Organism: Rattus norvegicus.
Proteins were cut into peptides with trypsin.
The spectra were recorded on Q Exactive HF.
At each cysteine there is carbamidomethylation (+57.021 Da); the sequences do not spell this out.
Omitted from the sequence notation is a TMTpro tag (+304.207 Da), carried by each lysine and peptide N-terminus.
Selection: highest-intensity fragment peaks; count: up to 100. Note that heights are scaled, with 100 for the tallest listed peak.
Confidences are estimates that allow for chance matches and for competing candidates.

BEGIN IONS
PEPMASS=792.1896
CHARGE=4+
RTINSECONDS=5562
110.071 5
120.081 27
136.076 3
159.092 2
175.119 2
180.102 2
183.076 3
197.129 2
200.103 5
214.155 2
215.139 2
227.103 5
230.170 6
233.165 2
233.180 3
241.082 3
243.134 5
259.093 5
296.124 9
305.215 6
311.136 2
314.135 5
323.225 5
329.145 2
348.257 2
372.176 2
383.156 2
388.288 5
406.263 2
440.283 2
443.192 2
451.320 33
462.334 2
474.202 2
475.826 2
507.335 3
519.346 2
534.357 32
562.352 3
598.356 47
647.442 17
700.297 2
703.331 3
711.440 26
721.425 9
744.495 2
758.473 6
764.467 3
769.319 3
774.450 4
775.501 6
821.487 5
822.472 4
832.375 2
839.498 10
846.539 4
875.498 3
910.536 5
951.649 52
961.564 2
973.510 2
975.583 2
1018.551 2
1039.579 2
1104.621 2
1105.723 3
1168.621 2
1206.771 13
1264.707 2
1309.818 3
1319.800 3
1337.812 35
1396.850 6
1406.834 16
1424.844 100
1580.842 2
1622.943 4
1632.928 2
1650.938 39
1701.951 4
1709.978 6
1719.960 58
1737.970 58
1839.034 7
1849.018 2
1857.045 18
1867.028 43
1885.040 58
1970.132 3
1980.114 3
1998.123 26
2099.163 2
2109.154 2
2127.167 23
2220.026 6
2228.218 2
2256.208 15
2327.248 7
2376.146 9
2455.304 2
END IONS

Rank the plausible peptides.
TLKPGTMSPESFLEEAQIM(ox)K [99%]

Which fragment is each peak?
m/z 1424.844: b8
m/z 1719.960: b11-H2O
m/z 1737.970: b11
m/z 1885.040: b12
m/z 951.649: b3
m/z 598.356: y2
m/z 1867.028: b12-H2O
m/z 1650.938: b10
m/z 1337.812: b7
m/z 451.320: y1
m/z 534.357: y2-CH4SO
m/z 120.081: imm. F
m/z 711.440: y3
m/z 1998.123: b13
m/z 2127.167: b14
m/z 1857.045: a12
m/z 647.442: y3-CH4SO
m/z 1406.834: b8-H2O
m/z 2256.208: b15
m/z 1206.771: b6
m/z 839.498: y4
m/z 296.124: internal SPE-H2O
m/z 2327.248: b16
m/z 305.215: tag ion
m/z 775.501: y4-CH4SO
m/z 1396.850: a8
m/z 1709.978: a11
m/z 821.487: y4-H2O
m/z 259.093: internal EE
m/z 200.103: internal AQ
m/z 243.134: internal LE
m/z 314.135: internal SPE
m/z 910.536: y5
m/z 227.103: internal PE
m/z 822.472: y4-NH3
m/z 1622.943: a10
m/z 846.539: y5-CH4SO
m/z 1309.818: a7
m/z 1970.132: a13
m/z 1105.723: b5
m/z 703.331: internal PESFLE
m/z 1319.800: b7-H2O
m/z 1980.114: b13-H2O
m/z 241.082: internal EE-H2O
m/z 519.346: b2
m/z 372.176: internal LEE
m/z 1039.579: y6
m/z 1580.842: y11-CH4SO
m/z 311.136: internal EAQ-H2O
m/z 406.263: b1
m/z 2228.218: a15
m/z 329.145: internal EAQ
m/z 2109.154: b14-H2O
m/z 215.139: internal LE-CO
m/z 2455.304: b17
m/z 975.583: y6-CH4SO
m/z 2099.163: a14
m/z 1104.621: y7-CH4SO
m/z 1632.928: b10-H2O
m/z 1168.621: y7
m/z 474.202: internal PGTMS

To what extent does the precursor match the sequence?
The calculated value is m/z 792.1894, and the resulting error is +0.3 ppm.